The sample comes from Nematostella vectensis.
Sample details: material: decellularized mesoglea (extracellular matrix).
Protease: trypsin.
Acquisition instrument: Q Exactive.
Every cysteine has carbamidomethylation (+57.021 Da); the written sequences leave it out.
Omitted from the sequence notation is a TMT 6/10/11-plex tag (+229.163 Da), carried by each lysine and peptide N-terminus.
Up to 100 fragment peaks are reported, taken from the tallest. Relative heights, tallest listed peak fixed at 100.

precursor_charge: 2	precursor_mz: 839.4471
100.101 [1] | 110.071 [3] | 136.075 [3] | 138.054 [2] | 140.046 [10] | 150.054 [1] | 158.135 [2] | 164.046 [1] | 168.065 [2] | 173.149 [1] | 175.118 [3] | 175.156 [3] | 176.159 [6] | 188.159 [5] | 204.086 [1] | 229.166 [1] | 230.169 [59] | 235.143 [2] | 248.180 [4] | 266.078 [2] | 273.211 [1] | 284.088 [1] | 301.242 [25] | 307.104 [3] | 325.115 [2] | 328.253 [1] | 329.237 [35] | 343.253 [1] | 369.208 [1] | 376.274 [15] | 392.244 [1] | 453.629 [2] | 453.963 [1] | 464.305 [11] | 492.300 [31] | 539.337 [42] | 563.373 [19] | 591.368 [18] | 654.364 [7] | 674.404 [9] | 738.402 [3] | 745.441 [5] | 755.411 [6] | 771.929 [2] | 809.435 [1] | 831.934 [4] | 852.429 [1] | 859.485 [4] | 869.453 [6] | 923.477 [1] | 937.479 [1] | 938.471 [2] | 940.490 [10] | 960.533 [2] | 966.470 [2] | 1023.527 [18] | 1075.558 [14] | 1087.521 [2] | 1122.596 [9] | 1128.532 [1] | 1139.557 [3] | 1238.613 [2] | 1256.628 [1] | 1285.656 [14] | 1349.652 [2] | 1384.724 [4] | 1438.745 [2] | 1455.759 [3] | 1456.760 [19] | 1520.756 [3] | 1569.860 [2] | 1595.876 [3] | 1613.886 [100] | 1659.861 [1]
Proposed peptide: VYVM(ox)ANTDYK [99%]
Molecular formula: C70[13C]8H122N14[15N]2O22S
Calculated monoisotopic mass: 1676.8849 Da
Share of listed intensity explained: 64%
Protein: Uncharacterized protein (NEMVEDRAFT_v1g203270, A7RWN6)
Position in protein: 1455-1464
Species: Nematostella vectensis
Observed mass: 1676.880 Da
Fragment matches: 376.274 (y1); 539.337 (y2); 654.364 (y3); 755.411 (y4); 869.453 (y5); 940.490 (y6); 1087.521 (y7); 1349.652 (y9); 329.237 (b1); 492.300 (b2); 591.368 (b3); 738.402 (b4); 809.435 (b5); 923.477 (b6); 1139.557 (b8); 852.429 (y5-NH3); 1023.527 (y7-CH4SO); 1122.596 (y8-CH4SO); 1285.656 (y9-CH4SO); 674.404 (b4-CH4SO); 745.441 (b5-CH4SO); 859.485 (b6-CH4SO); 960.533 (b7-CH4SO); 1075.558 (b8-CH4SO); 1238.613 (b9-CH4SO); 301.242 (a1); 464.305 (a2); 563.373 (a3); 136.075 (imm. Y); 230.169 (cleaved tag)